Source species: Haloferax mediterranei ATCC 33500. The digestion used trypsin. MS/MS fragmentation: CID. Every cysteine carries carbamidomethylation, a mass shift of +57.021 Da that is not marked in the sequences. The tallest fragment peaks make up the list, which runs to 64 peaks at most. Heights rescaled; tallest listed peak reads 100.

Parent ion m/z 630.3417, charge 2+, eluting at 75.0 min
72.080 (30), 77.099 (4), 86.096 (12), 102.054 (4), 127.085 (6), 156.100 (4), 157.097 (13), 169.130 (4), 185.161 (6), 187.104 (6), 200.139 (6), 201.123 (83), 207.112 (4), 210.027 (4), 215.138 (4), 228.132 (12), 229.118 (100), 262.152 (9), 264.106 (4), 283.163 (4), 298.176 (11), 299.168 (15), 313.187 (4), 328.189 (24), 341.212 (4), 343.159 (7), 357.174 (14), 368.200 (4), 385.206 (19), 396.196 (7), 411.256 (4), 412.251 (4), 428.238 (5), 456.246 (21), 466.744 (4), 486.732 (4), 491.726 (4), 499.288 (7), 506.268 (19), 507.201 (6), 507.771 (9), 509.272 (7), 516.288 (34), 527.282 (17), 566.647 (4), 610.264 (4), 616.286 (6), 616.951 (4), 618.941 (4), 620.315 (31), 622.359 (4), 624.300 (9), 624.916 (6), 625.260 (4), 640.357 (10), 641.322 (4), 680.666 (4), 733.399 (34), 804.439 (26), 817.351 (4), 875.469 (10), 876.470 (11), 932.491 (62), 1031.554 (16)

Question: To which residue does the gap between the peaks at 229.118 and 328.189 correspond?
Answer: The spacing of 99.071 matches valine (V), whose residue mass is 99.068.

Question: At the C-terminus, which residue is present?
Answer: Arginine [R].

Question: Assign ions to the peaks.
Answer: 262.152 -> y2+ +SR, 506.268 -> y4+ +PF, 620.315 -> y5+ +N, 733.399 -> y6+ +I, 804.439 -> y7+ +A, 875.469 -> y8+ +A, 932.491 -> y9+ +G, 466.744 -> y9++, 1031.554 -> y10+ +V, 516.288 -> y10++, 229.118 -> b2+ +DI, 328.189 -> b3+ +V, 385.206 -> b4+ +G, 456.246 -> b5+ +A, 527.282 -> b6+ +A, 640.357 -> b7+ +I, 507.771 -> y10-NH3++, 509.272 -> b6-H2O+, 622.359 -> b7-H2O+, 201.123 -> a2+, 499.288 -> a6+, 157.097 -> int VG, 200.139 -> int IN-CO, 228.132 -> int IN, 299.168 -> int AIN, 313.187 -> int GAAI, 72.080 -> V immonium, 86.096 -> L/I immonium

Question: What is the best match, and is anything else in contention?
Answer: {"DIVGAAINPFSR": "99%"}

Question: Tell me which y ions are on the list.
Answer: y2, y4, y5, y6, y7, y8, y9 and y10.

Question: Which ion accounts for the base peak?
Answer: That's b2+ at m/z 229.118, in other words the first 2 residues (DI), charge 1+.